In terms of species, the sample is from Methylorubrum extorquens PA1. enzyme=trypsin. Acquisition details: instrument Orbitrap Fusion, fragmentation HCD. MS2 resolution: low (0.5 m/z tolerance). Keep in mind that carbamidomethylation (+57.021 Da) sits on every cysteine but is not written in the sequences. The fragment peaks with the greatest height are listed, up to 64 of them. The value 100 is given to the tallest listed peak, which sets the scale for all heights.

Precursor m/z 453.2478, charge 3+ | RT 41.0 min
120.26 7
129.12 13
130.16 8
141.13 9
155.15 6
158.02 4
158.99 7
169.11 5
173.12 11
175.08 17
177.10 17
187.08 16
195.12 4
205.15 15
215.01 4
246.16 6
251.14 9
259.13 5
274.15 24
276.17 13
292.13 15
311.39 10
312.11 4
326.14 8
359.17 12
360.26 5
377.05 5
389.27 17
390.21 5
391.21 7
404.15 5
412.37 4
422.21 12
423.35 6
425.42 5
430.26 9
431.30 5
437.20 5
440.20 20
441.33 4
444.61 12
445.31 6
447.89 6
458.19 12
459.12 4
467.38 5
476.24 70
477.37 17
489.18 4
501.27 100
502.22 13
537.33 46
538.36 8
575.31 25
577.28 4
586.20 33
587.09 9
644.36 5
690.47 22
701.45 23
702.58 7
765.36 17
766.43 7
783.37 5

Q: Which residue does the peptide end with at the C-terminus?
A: Arginine [R].

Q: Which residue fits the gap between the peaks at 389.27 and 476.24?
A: Observed difference: 86.97. Matching residue: serine (S). Residue mass: 87.03.

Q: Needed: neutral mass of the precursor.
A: 1356.722 Da, from (m/z − 1.00728) × 3.

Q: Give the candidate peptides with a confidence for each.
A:
  EAKEPLDVSLTR, probability 0.99

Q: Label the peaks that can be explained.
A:
y1: 175.08
y2: 276.17
y3: 389.27
y3++: 195.12
y4: 476.24
y5: 575.31
y6: 690.47
b4: 458.19
b7: 783.37
y1-NH3: 158.02
y2-NH3: 259.13
b3-NH3: 312.11
b4-H2O: 440.20
b5-H2O: 537.33
b7-H2O: 765.36
a2: 173.12
b6-NH3++ or b6-H2O++: 326.14
y3 13C: 390.21
b4-H2O 13C: 441.33
b4 13C: 459.12
y4 13C: 477.37
b5-H2O 13C: 538.36
b7-H2O 13C: 766.43

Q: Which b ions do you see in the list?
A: b4 and b7.

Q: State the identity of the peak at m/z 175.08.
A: m/z 175.08 is identified as y1, representing the last residue (R), charge 1+.

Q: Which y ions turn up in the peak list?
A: y1, y2, y3, y4, y5 and y6.